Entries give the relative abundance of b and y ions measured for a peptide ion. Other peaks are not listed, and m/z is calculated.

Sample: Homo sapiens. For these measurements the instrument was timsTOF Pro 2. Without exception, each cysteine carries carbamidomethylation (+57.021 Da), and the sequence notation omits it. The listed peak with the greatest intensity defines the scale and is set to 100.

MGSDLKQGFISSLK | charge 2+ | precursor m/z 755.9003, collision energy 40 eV
260.197 85 y2
347.229 100 y3
391.128 68 b4
434.261 65 y4
504.212 57 b5
547.345 82 y5
632.307 71 b6
751.435 77 y7
760.366 78 b7
817.387 42 b8
879.493 59 y8
964.456 65 b9
1007.588 60 y9
1077.540 72 b10
1120.672 22 y10
1251.604 9 b12
1364.688 67 b13

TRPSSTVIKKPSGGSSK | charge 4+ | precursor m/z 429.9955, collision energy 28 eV
442.241 13 b4
485.788 37 b9(2+)
522.252 37 y6
529.273 46 b5
619.305 100 y7
630.321 54 b6
698.899 30 b14(2+)
729.389 23 b7
747.400 26 y8
842.473 30 b8
875.495 39 y9
970.568 19 b9
988.579 27 y10

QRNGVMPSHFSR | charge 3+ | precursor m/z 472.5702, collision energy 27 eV
285.167 52 b2
317.159 33 y5(2+)
343.674 42 b6(2+)
365.685 27 y6(2+)
399.210 38 b3
409.219 46 y3
431.205 59 y7(2+)
456.231 47 b4
480.740 45 y8(2+)
504.246 46 b9(2+)
546.278 17 y4
555.300 83 b5
633.310 100 y5
644.322 29 y11(2+)
686.340 71 b6
730.363 94 y6
783.393 27 b7
861.404 38 y7
870.425 35 b8

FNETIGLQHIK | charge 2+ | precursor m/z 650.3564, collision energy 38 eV
262.119 60 b2
391.161 18 b3
397.256 100 y3
525.314 65 y4
638.398 30 y5
695.420 99 y6
808.504 66 y7
909.552 71 y8
1038.594 31 y9
1040.516 30 b9
1152.637 37 y10
1153.600 18 b10

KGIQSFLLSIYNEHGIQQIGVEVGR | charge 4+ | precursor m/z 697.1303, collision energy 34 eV
331.209 48 y3
460.251 73 y4
559.320 99 y5
616.341 100 y6
661.367 26 b6
729.425 41 y7
774.451 37 b7
857.484 23 y8
887.535 18 b8
900.986 50 b16(2+)
949.990 60 y17(2+)
965.015 48 b17(2+)
1029.044 69 b18(2+)
1085.586 65 b19(2+)
1180.124 7 y21(2+)

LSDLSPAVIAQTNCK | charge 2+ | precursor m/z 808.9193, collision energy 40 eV
316.150 78 b3
429.234 68 b4
516.266 52 b5
522.234 88 y4
721.330 100 y6
783.425 90 b8
834.414 47 y7
896.509 97 b9
933.482 26 y8
1004.519 68 y9
1101.572 55 y10
1188.604 38 y11
1301.688 44 y12

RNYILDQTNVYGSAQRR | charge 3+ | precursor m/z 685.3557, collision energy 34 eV
419.220 100 y7(2+)
530.316 72 y4
660.383 67 b5
674.369 94 y6
775.410 10 b6
903.468 37 b7
936.501 46 y8
940.474 71 b16(2+)
1004.516 31 b8

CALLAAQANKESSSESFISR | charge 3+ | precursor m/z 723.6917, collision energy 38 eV
232.075 69 b2
345.159 60 b3
458.243 48 b4
522.303 16 y4
529.280 36 b5
609.336 38 y5
628.810 97 y11(2+)
629.316 15 b12(2+)
685.831 67 y12(2+)
721.350 69 y13(2+)
728.376 58 b7
738.378 33 y6
785.379 55 y14(2+)
820.897 69 y15(2+)
825.410 46 y7
856.416 97 y16(2+)
912.442 67 y8
912.958 69 y17(2+)
913.456 42 b9
969.500 100 y18(2+)
999.474 64 y9
1005.019 70 y19(2+)
1128.517 23 y10
1256.612 26 y11
1370.655 8 y12
1441.692 17 y13

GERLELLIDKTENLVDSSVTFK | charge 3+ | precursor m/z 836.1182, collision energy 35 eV
584.340 7 b10(2+)
668.361 7 y6
698.383 52 b6
734.388 69 y13(2+)
756.407 54 b13(2+)
783.388 28 y7
811.467 62 b7
862.483 82 b15(2+)
882.457 50 y8
924.551 45 b8
1039.578 32 b9
1056.563 51 b19(2+)
1167.673 100 b10

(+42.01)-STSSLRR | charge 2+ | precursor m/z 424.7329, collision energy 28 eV
444.304 28 y3
518.246 100 b5
531.336 97 y4
618.368 62 y5
674.347 72 b6
719.416 51 y6

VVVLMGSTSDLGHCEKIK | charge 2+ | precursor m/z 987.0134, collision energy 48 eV
411.297 40 b4
517.334 50 y4
599.359 33 b6
677.365 50 y5
787.438 67 b8
814.424 54 y6
871.445 72 y7
984.530 100 y8
1296.662 20 b13
1374.668 39 y12

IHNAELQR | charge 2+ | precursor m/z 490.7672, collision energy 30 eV
251.150 57 b2
365.193 47 b3
416.262 18 y3
436.230 29 b4
545.304 24 y4
565.273 15 b5
616.341 45 y5
730.384 100 y6
867.443 10 y7

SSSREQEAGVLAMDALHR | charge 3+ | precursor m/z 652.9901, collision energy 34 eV
312.178 64 y2
371.687 65 y6(2+)
407.205 60 y7(2+)
496.299 44 y4
516.241 100 b10(2+)
572.783 72 b11(2+)
577.311 79 y11(2+)
608.302 81 b12(2+)
611.326 68 y5
742.366 43 y6
804.348 25 b7
813.404 17 y7
875.385 46 b8
926.488 30 y8
932.407 40 b9
1025.556 35 y9
1031.475 40 b10
1082.578 36 y10
1144.559 26 b11